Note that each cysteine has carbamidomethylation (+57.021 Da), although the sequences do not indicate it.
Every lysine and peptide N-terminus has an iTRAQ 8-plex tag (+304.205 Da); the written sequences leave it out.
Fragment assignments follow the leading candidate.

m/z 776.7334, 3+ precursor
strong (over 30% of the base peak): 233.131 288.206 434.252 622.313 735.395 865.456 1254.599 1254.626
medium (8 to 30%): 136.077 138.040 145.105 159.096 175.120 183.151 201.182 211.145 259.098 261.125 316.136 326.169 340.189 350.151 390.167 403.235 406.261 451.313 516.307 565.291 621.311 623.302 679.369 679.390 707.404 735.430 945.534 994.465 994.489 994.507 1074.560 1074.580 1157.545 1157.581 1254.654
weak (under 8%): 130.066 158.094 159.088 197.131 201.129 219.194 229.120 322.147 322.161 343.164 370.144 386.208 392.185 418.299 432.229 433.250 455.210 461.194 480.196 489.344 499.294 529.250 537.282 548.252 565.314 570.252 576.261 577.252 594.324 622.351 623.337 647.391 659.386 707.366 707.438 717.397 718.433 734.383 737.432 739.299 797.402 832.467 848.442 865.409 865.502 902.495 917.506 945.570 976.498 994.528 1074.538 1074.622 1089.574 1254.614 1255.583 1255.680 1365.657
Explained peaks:
immonium Y 136.077
y1-NH3 158.094
y1 175.120
int. LP 211.145
int. PY 261.125
y2 288.206
y5++ 340.189
int. WY 350.151
y3-NH3 386.208
int. EPY 390.167
y3 403.235
a1 406.261
b1 434.252
y4-NH3 499.294
y4 516.307
b2 565.291
a3 594.324
b3 622.313
y5 679.369
a4 707.404
b4-H2O 717.397
b4 735.395
y12++ 797.402
b5 832.467
y6-NH3 848.442
y6 865.456
b6 945.534
y7-H2O 976.498
y7 994.507
b7 1074.580
y8 1157.545
y9 1254.614
y10-H2O 1365.657
Rank 1: EMGLPLEPYEWYLDLR (confidence 99%)
Modifications: only the fixed ones
Molecular formula: C102[13C]7H162N23[15N]O30S
Theoretical neutral mass: 2327.1815 Da
Bonds covered: 15 of 15
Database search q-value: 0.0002

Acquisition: Organism(s): Arachis hypogaea. Sample conditions: run type: fraction series; material: shell; extract: high-pH reversed-phase peptide fraction; itraq channels: mixed treatment conditions. enzyme=trypsin. Instrument for these spectra: TripleTOF 5600.